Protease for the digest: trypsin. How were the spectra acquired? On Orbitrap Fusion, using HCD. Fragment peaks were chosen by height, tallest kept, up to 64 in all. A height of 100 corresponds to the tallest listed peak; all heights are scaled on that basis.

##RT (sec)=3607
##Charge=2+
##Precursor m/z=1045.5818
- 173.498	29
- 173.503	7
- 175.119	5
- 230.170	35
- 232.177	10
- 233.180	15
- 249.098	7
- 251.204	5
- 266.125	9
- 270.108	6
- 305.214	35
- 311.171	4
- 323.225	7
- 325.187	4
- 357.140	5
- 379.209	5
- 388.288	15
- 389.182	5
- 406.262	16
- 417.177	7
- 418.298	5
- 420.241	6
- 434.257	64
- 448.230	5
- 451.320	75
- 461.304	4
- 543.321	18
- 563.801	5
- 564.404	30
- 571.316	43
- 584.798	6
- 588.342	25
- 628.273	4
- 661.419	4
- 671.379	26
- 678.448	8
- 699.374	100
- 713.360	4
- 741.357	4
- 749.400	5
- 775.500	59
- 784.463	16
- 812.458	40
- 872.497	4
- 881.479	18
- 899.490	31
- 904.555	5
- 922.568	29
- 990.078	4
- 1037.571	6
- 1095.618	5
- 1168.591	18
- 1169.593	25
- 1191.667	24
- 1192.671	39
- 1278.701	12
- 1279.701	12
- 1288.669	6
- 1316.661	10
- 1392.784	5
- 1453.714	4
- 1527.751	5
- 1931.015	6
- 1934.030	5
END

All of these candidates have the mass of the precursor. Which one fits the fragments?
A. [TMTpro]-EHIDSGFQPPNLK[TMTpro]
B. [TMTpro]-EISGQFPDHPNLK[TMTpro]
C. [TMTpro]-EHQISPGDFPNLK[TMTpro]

Result: C, [TMTpro]-EHQISPGDFPNLK[TMTpro]. Matched b and y ions by option: 6 for A, 5 for B and 14 for C.

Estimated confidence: firm, 99%
Peak labels:
  266.13 internal HQ
  270.11 internal PGD
  305.21 whole tag
  325.19 internal PNL
  357.14 internal SPGD
  379.21 internal HQI
  406.26 a(1)+
  417.18 internal PGDF
  434.26 b(1)+
  451.32 y(1)+
  543.32 a(2)+
  564.40 y(2)+
  571.32 b(2)+
  584.80 b(8)++
  628.27 internal PGDFPN
  661.42 y(3)-NH3+
  671.38 a(3)+
  678.45 y(3)+
  699.37 b(3)+
  775.50 y(4)+
  784.46 a(4)+
  812.46 b(4)+
  881.48 b(5)-H2O+
  899.49 b(5)+
  922.57 y(5)+
  1168.59 b(8)+
  1169.59 b(8)+ isotope
  1191.67 y(8)+
  1278.70 y(9)+
  1279.70 y(9)+ isotope